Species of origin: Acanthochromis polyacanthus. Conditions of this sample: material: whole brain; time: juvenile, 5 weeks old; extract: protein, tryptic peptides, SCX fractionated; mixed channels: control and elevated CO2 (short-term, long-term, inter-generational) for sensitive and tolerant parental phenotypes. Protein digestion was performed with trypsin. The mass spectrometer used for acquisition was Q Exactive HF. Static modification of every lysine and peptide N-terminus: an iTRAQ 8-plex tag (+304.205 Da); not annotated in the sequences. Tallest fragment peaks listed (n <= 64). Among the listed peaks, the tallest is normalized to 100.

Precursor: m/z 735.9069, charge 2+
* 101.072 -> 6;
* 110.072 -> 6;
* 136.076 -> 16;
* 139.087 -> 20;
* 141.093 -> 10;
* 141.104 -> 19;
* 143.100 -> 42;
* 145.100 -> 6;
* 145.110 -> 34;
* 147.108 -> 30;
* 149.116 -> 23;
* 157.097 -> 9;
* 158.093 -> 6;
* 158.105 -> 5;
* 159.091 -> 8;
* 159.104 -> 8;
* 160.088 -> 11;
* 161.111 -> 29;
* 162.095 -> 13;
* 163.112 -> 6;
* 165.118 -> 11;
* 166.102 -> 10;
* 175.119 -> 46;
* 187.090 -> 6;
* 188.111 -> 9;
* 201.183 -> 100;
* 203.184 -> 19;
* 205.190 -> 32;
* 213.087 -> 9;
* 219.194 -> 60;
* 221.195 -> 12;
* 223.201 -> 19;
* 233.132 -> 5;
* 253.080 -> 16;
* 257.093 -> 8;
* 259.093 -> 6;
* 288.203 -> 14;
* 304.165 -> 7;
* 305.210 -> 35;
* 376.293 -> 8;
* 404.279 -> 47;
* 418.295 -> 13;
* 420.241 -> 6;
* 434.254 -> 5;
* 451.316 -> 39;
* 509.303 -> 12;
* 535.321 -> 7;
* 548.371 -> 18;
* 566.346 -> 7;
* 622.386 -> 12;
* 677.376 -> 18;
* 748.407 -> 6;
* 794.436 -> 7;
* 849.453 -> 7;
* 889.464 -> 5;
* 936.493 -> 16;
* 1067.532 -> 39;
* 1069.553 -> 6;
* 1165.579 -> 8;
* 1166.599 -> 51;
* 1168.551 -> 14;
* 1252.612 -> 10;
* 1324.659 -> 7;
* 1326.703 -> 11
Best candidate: VMSTAFQNLR (high, 99%)
PTMs: only the fixed ones; Calculated monoisotopic mass: 1469.7967 Da; Precursor error: +1.7 ppm; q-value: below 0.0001; Protein match: Glutamate receptor, ionotropic, AMPA 1a (A0A3Q1GTL5); Location: 299-308; Precursor neutral mass: 1469.799 Da; Order not fixed by the main ion series: F6-Q7
Annotated peaks: y1 175.12; y2 288.20; y5 677.38; y6 748.41; y7 849.45; y8 936.49; y9 1067.53; b1 404.28; b2 535.32; b5 794.44; b7 1069.55; y1-NH3 158.09; b8-H2O 1165.58; b8-NH3 1166.60; a1 376.29; immonium Q 101.07; whole tag 305.21